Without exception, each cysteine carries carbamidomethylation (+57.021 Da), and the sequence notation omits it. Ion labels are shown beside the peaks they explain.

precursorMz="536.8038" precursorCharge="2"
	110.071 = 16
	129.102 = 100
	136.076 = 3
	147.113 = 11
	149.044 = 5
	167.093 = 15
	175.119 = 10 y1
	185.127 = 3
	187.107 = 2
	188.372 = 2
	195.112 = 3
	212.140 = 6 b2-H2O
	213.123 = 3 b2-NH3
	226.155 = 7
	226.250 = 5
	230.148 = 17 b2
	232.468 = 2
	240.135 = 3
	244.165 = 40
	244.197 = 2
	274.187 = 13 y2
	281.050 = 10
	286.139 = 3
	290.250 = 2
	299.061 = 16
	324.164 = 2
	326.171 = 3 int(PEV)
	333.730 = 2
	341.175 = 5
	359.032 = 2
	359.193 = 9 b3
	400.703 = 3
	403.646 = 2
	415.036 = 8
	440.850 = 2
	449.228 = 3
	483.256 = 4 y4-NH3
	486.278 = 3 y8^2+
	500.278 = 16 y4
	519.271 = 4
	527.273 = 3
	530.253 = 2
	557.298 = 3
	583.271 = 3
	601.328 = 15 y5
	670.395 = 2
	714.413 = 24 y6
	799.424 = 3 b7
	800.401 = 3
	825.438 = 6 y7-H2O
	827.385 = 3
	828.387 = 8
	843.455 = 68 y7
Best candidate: TKELTPEVR
How sure: 0.99
PTMs: none | Elemental formula: C46H81N13O16 | Theoretical neutral mass: 1071.5924 Da | Precursor mass error: +0.6 ppm | Explained intensity: 39% | Cleavages seen: 7 of 8

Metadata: Proteolysis: trypsin. For these measurements the instrument was Orbitrap Exploris 480.